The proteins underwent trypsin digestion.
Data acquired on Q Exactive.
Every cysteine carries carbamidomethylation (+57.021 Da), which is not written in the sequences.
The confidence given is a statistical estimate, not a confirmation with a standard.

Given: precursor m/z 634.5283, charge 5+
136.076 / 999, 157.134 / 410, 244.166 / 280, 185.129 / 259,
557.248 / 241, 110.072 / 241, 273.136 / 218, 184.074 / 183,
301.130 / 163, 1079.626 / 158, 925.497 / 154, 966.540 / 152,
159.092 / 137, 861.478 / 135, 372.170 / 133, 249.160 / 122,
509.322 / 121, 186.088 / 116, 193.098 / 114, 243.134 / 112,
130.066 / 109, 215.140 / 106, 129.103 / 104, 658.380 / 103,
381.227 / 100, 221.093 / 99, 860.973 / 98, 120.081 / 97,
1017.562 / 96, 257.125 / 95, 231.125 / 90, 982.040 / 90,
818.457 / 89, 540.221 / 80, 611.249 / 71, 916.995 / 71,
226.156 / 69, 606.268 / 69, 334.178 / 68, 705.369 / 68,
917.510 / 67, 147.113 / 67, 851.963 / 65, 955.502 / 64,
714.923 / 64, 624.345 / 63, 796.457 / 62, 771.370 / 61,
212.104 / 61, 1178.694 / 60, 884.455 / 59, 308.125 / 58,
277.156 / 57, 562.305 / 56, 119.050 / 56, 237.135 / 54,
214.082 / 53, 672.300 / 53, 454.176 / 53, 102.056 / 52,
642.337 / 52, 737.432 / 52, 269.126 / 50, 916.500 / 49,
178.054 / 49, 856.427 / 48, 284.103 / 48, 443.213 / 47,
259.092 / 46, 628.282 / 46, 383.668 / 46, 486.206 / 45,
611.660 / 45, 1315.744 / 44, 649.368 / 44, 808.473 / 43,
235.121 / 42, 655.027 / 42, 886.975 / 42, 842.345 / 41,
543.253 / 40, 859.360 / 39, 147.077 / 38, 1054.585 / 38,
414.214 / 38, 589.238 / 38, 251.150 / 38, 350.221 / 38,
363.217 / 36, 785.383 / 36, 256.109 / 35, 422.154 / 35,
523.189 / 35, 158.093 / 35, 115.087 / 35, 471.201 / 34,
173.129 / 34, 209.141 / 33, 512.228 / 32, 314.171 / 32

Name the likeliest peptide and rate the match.
NWANAASSGYLALEEYLHVLGTALDKHPK
Confidence: almost certain
Alternative assignments: n/a

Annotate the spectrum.
| m/z | ion |
|---|---|
| 136.076 | imm Y |
| 157.134 | internal LA-CO |
| 244.166 | y2 |
| 185.129 | internal LA |
| 557.248 | b5 |
| 110.072 | imm H |
| 273.136 | a2 |
| 301.130 | b2 |
| 1079.626 | y10 |
| 925.497 | y16^2 |
| 966.540 | y9 |
| 159.092 | imm W |
| 861.478 | y15^2 M+1 |
| 372.170 | b3 |
| 249.160 | internal YL-CO |
| 509.322 | y4 |
| 186.088 | internal AN |
| 193.098 | internal GY-CO |
| 243.134 | internal LE |
| 215.140 | internal LE-CO |
| 129.103 | y1-H2O |
| 658.380 | y12^2 |
| 381.227 | y3 |
| 221.093 | internal GY |
| 860.973 | y15^2 |
| 1017.562 | y18^2 |
| 257.125 | internal ANA |
| 982.040 | y17^2 |
| 540.221 | b5-NH3 |
| 916.995 | y16-NH3^2 |
| 226.156 | y2-H2O |
| 334.178 | internal GYL |
| 147.113 | y1 |
| 851.963 | y15-H2O^2 |
| 714.923 | y13^2 |
| 624.345 | y5 |
| 796.457 | y14^2 |
| 1178.694 | y11 |
| 308.125 | internal SGY |
| 277.156 | internal YL |
| 237.135 | internal HV |
| 102.056 | imm E |
| 737.432 | y6 |
| 916.500 | y16-H2O^2 |
| 284.103 | b2-NH3 |
| 443.213 | internal ALEE |
| 259.092 | internal EE |
| 628.282 | b6 |
| 486.206 | b4 |
| 1315.744 | y12 |
| 649.368 | y12-H2O^2 |
| 808.473 | y7 |
| 235.121 | internal HP |
| 655.027 | y17^3 |
| 842.345 | b9-NH3 |
| 414.214 | internal YLH |
| 251.150 | internal LH |
| 350.221 | internal LHV |
| 363.217 | y3-H2O |
| 422.154 | internal EEY |
| 158.093 | internal AN-CO |
| 209.141 | internal HV-CO |
| 314.171 | internal ALE |

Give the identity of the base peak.
The annotation at m/z 136.076 is imm Y, which stands for the immonium ion of tyrosine.

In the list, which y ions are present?
y1, y2, y3, y4, y5, y6, y7, y9, y10, y11, y12, y13, y14, y15, y16, y17 and y18.

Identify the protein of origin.
U3 small nucleolar RNA-associated protein 10 (rbg-5, Q7RZM8), residues 1482 to 1510.